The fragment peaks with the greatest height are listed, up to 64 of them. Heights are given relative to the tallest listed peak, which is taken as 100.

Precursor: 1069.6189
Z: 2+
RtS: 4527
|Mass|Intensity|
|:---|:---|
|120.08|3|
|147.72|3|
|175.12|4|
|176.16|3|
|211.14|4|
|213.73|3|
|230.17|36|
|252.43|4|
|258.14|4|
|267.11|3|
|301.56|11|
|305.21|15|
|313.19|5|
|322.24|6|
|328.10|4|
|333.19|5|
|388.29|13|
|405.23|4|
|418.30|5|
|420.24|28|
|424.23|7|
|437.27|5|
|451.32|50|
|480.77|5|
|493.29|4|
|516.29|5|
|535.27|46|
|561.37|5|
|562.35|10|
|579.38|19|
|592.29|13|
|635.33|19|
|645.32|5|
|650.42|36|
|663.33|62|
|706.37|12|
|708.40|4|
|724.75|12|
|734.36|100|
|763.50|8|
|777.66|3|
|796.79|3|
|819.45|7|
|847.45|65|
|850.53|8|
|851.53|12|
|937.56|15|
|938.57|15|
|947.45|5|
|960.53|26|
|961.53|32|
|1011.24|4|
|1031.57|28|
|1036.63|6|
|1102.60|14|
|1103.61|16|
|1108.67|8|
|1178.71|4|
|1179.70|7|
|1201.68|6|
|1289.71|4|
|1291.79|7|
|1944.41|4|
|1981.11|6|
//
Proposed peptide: [TMTpro]-DDGAAILAAVSSIAQK[TMTpro]
Confidence: near certain
Modifications: a TMTpro tag on the N-terminus and a TMTpro tag on K16
Elemental formula: C81[13C]14H162N20[15N]4O30
Calculated mass: 2137.2240 Da
Precursor error: -0.3 ppm
Share of listed intensity explained: 77%
Cleavages seen: 15 of 15
From protein: NADH-ubiquinone oxidoreductase 75 kDa subunit, mitochondrial (Ndufs1, Q66HF1)
Location: 484-499
Organism: Rattus norvegicus
Assignments: internal AVS (258.14), tag ion (305.21), internal IAQ (313.19), b1 (420.24), y1 (451.32), b2 (535.27), y2-H2O (561.37), y2-NH3 (562.35), y2 (579.38), b3 (592.29), a4 (635.33), b4-H2O (645.32), y3 (650.42), b4 (663.33), a5 (706.37), b5 (734.36), y4 (763.50), a6 (819.45), b6 (847.45), y5 (850.53), y6 (937.56), y6 iso1 (938.57), b7 (960.53), b7 iso1 (961.53), b8 (1031.57), y7 (1036.63), b9 (1102.60), b9 iso1 (1103.61), y9 (1178.71), b10 (1201.68), y10 (1291.79)

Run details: Sample from Rattus norvegicus. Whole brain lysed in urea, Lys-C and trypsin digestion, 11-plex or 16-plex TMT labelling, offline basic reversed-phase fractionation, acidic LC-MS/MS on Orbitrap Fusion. Sample details: material: whole brain. Proteins were subjected to digestion with trypsin. Tandem mass spectra were obtained on Orbitrap Fusion by means of HCD fragmentation.